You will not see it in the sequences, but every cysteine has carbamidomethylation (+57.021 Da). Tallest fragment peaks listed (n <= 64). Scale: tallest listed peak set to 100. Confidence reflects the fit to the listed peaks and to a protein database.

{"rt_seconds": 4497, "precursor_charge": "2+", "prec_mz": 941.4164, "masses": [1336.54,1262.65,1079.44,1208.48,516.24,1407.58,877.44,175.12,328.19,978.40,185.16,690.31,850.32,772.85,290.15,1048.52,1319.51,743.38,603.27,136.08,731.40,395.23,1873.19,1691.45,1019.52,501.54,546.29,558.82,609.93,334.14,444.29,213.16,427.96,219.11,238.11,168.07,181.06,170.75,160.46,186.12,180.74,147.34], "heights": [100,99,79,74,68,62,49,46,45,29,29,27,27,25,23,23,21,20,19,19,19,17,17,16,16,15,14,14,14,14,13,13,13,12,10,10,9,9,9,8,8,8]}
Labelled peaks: 175.12 -> y1, 290.15 -> y2, 516.24 -> y4, 603.27 -> y5, 690.31 -> y6, 978.40 -> y8, 1079.44 -> y9, 1208.48 -> y10, 1336.54 -> y11, 1407.58 -> y12, 213.16 -> b2, 328.19 -> b3, 546.29 -> b5, 1319.51 -> y11-NH3, 185.16 -> a2, 219.11 -> FA internal, 334.14 -> DFA internal
Top hit: VIDFAQETQCSSPEDR
Est. probability: 99%
PTMs: only the fixed ones; Chemical formula: C77H120N22O31S; Theoretical neutral mass: 1880.8211 Da; Mass error: -1.5 ppm; Bonds covered: 12 of 15; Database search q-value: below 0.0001; Source protein: Innexin (inx, A0A8S3PRI5); Measured neutral mass: 1880.818 Da

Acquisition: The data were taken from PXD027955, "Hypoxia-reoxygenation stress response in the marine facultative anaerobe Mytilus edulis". Taxonomy: Mytilus edulis. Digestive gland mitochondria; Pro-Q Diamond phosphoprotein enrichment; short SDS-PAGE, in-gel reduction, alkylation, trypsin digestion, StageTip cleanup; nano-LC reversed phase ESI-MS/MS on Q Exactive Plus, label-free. The sample: material: digestive gland mitochondria; extract: phosphoprotein enrichment; treatment: normoxic control. Protease: trypsin.